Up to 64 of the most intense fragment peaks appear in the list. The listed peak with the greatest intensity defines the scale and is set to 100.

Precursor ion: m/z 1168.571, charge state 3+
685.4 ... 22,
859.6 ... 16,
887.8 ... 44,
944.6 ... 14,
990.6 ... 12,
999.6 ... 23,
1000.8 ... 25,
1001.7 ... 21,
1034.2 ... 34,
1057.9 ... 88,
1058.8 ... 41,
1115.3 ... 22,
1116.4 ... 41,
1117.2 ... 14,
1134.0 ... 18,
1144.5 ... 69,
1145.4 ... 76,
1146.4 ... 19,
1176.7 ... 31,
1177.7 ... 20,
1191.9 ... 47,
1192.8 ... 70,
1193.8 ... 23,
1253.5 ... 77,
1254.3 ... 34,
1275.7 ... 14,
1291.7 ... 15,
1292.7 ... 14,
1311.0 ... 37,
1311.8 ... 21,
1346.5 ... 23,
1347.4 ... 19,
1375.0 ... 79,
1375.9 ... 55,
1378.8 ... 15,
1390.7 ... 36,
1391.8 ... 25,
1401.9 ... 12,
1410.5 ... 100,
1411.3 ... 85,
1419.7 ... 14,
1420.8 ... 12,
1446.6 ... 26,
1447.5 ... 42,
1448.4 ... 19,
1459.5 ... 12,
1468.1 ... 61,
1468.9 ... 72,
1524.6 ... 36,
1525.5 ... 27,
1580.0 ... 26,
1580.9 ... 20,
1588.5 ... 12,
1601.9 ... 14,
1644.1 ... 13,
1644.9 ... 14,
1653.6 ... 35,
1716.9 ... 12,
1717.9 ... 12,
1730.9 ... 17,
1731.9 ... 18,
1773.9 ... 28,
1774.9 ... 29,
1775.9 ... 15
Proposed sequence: AKEQLDAGADYLDLNIGPAEKDGEELMQWGVK, probability 99%
Modified residues: none
Molecular formula: C153H239N39O53S
Bond coverage: 16 of 31
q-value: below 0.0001
Source protein: Carbon monoxide dehydrogenase (acsE, A0A0U3EME7)
Position in protein: 34-65
Measured neutral mass: 3502.691 Da
Residues the ladder does not order: A1-E3, Y11-L12, L14-I16, G17-E20, G23-E24, E25-L26, M27-K32
Peak annotations:
- 990.6: y(8)
- 1176.7: y(10)
- 1291.7: y(11)
- 1419.7: y(12)
- 1773.9: y(16)
- 887.8: y(16)++
- 1057.9: y(19)++
- 1115.3: y(20)++
- 1253.5: y(22)++
- 1311.0: y(23)++
- 1346.5: y(24)++
- 1375.0: y(25)++
- 1410.5: y(26)++
- 1468.1: y(27)++
- 1524.6: y(28)++
- 1588.5: y(29)++
- 685.4: b(6)
- 999.6: b(10)
- 1275.7: b(12)
- 1390.7: b(13)
- 1730.9: b(16)
- 1378.8: b(26)++
- 1034.2: b(20)-H2O++
- 1716.9: y(15) or y(31)++
- 1177.7: y(10) isotope
- 1292.7: y(11) isotope
- 1391.8: b(13) isotope
- 1420.8: y(12) isotope
- 1731.9: b(16) isotope
- 1774.9: y(16) isotope

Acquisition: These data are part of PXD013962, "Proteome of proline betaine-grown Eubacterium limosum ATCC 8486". The sample analysed here came from Eubacterium limosum. Recorded for this sample: strain: ATCC 8486; material: cells; medium: defined medium with 50 mM proline betaine; treatment: growth substrate proline betaine. The digesting enzyme was trypsin. Analysis was carried out on Orbitrap Fusion. The fragment scans are low resolution (about ±0.5 m/z).